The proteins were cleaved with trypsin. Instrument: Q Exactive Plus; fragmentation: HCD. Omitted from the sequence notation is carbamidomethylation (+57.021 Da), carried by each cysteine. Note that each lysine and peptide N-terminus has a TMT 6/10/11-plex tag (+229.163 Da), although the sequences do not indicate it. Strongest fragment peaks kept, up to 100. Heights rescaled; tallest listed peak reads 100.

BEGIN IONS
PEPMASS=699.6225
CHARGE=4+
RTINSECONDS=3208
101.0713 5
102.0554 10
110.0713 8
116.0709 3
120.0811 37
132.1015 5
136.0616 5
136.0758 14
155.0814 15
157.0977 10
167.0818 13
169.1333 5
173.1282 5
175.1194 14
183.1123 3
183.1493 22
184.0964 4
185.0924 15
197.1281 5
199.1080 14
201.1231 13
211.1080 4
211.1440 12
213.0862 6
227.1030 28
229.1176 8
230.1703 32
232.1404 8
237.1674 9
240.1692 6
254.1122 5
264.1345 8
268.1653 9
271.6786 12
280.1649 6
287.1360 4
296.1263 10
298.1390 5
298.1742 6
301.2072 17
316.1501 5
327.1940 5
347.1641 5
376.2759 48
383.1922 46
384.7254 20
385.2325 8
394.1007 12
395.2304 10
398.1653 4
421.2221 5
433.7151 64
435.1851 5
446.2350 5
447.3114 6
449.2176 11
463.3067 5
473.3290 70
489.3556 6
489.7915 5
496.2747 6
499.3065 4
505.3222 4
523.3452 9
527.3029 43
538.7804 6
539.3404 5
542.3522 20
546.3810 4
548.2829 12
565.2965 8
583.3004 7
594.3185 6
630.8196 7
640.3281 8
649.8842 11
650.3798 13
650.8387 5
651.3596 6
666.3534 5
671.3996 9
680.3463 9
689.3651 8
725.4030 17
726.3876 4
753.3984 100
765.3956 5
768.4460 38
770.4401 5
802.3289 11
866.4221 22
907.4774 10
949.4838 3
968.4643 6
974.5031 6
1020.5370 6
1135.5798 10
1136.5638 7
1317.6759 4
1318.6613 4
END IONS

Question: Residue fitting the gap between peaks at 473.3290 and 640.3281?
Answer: They sit 166.9991 apart, and that matches serine (S) with phosphorylation (residue mass 166.9984).

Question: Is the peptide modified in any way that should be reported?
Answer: Yes. Reportable: phosphorylation on S20.

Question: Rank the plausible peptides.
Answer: APEPEPGLDLSLSPSPLPES(+79.97)PK
Reliability: 90%
Also possible: none close

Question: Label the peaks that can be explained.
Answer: 753.3984 [b5], 473.3290 [y2], 433.7151 [y5 2+], 376.2759 [y1], 383.1922 [int PGLD], 527.3029 [b3], 768.4460 [y5-H3PO4], 230.1703 [cleaved tag], 227.1030 [int PE], 183.1493 [int PL-CO], 866.4221 [y5], 542.3522 [y3-H3PO4], 384.7254 [y5-H3PO4 2+], 725.4030 [a5], 301.2072 [b1], 185.0924 [int SP], 155.0814 [int PG], 199.1080 [int PE-CO], 167.0818 [int SP-H2O], 201.1231 [int LS], 394.1007 [int PES(+79.97)], 211.1440 [int PL], 271.6786 [y3-H3PO4 2+], 907.4774 [b7], 157.0977 [int SP-CO], 395.2304 [int PSPL], 102.0554 [Imm-E], 1135.5798 [b9], 237.1674 [y2 2+], 268.1653 [int PGL], 229.1176 [int LD], 640.3281 [y3], 630.8196 [y9 2+], 538.7804 [y7 2+], 496.2747 [int PGLDL], 280.1649 [int LSP-H2O], 298.1742 [int LSP], 765.3956 [y12-H2O 2+], 173.1282 [int LS-CO], 316.1501 [int DLS], 298.1390 [int DLS-H2O], 489.7915 [y7-H3PO4 2+], 499.3065 [a3], 183.1123 [int LS-H2O]

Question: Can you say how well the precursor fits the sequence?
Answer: The computed m/z is 699.6185; the error is therefore +5.8 ppm.

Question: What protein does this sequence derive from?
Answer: Protein phosphatase 1 regulatory subunit 35 (Ppp1r35, Q9D8C8), residues 34 to 55.

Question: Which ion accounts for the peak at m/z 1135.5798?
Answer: m/z: 1135.5798 | Ion: b9 | Description: the first 9 residues (APEPEPGLD), charge 1+

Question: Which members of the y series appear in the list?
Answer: y1, y2, y3, y5, y7 and y9.